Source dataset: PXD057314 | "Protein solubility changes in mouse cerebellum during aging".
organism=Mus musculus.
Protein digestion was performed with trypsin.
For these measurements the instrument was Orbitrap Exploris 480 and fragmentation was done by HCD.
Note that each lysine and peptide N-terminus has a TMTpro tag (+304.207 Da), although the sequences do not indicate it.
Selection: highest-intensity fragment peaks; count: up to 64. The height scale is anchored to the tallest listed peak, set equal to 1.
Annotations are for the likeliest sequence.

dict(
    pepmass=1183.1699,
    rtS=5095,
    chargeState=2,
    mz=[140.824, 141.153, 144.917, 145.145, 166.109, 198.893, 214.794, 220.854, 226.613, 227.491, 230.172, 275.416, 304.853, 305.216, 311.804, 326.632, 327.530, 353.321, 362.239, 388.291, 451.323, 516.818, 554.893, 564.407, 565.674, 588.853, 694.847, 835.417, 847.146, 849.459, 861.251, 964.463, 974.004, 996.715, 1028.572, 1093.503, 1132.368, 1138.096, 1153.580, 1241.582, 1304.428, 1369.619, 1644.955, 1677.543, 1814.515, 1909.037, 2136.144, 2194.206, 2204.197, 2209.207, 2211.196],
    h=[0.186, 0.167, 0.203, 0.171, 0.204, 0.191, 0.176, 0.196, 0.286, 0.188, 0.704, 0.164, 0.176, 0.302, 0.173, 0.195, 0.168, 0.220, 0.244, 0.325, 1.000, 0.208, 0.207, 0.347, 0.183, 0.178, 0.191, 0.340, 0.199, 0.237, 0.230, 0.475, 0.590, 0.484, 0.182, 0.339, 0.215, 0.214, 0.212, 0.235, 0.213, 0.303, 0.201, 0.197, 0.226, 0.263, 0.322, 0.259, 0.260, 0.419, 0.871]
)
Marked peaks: 305.216 [whole tag] | 362.239 [b1+] | 451.323 [y1+] | 564.407 [y2+] | 835.417 [b5+] | 964.463 [b6+] | 996.715 [y3+] | 1093.503 [b7+] | 1369.619 [b9+] | 1644.955 [y8+]
Interpretation: GETENEEFEKLK
ID confidence: confident
PTMs: only the fixed ones; Precursor error: +10.9 ppm; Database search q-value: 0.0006; Source protein: Caldesmon 1 (Cald1, E9QA15); Position in protein: 520-531; Organism: Mus musculus; Precursor neutral mass: 2364.325 Da